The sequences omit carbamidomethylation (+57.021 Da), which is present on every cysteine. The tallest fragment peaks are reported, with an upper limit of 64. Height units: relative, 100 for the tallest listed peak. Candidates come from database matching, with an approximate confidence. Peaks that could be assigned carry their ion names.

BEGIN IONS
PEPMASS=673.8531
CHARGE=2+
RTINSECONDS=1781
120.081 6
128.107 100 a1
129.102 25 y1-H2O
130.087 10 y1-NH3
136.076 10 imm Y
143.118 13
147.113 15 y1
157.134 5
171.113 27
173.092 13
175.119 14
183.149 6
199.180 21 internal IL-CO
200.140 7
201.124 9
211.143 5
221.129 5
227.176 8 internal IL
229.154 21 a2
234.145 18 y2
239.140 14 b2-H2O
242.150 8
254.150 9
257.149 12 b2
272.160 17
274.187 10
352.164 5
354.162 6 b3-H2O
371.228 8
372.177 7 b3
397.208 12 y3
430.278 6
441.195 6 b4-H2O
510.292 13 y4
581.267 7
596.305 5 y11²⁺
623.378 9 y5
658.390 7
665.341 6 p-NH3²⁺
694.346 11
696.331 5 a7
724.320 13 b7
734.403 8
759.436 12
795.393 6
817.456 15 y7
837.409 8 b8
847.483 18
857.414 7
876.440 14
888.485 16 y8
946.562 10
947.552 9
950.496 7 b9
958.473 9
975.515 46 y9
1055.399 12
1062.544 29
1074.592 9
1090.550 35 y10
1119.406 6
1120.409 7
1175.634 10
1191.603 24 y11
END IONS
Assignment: (ac)-ITDSAGHILYSK
Match confidence: likely

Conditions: The sample under study is from Homo sapiens. Enzyme: trypsin. Acquired on Orbitrap Eclipse with HCD.